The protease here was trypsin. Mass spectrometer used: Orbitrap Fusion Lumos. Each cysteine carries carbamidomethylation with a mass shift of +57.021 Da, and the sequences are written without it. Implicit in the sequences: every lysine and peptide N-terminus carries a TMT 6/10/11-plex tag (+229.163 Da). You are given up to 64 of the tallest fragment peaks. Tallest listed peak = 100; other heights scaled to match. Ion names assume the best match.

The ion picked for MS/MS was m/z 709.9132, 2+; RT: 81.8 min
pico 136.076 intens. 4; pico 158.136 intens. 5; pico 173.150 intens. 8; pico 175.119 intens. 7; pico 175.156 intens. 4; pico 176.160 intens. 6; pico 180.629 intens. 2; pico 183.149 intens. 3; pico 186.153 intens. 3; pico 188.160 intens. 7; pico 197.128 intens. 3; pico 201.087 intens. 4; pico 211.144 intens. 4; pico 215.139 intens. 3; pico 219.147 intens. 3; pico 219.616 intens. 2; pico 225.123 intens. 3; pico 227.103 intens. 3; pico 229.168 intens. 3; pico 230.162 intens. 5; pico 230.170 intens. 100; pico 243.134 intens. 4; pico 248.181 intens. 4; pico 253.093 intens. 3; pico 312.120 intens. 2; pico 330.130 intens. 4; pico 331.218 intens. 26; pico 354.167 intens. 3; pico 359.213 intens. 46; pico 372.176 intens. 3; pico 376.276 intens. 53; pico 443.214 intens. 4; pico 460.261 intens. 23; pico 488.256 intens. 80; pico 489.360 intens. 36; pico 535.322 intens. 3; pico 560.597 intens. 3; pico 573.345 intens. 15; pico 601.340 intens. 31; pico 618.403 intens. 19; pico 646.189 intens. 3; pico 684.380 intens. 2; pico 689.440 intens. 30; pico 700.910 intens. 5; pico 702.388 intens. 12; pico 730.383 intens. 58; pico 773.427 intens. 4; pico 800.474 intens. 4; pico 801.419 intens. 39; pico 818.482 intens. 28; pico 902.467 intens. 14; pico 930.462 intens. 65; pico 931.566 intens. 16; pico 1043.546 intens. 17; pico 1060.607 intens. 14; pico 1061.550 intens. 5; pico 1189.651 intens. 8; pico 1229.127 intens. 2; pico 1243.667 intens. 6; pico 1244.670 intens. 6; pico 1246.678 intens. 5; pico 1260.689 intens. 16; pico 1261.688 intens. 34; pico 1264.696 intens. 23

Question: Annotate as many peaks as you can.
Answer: internal-EA 201.09, internal-EI-CO 215.14, internal-EI-H2O 225.12, intact tag 230.17, internal-EI 243.13, internal-EAE-H2O 312.12, internal-EAE 330.13, a1 331.22, internal-EIE-H2O 354.17, b1 359.21, internal-EIE 372.18, y1 376.28, internal-EIEA 443.21, a2 460.26, b2 488.26, y2 489.36, a3 573.35, b3 601.34, y3 618.40, y4 689.44, p-H2O²⁺ 700.91, a4 702.39, b4 730.38, a5 773.43, y5-H2O 800.47, b5 801.42, y5 818.48, a6 902.47, b6 930.46, y6 931.57, b7 1043.55, y7 1060.61

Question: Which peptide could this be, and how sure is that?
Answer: EEIEAEIK [very high, 99%]

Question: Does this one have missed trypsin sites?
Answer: Zero missed sites.

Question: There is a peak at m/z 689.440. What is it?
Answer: m/z 689.440: y4, the last 4 residues (AEIK), charge 1+.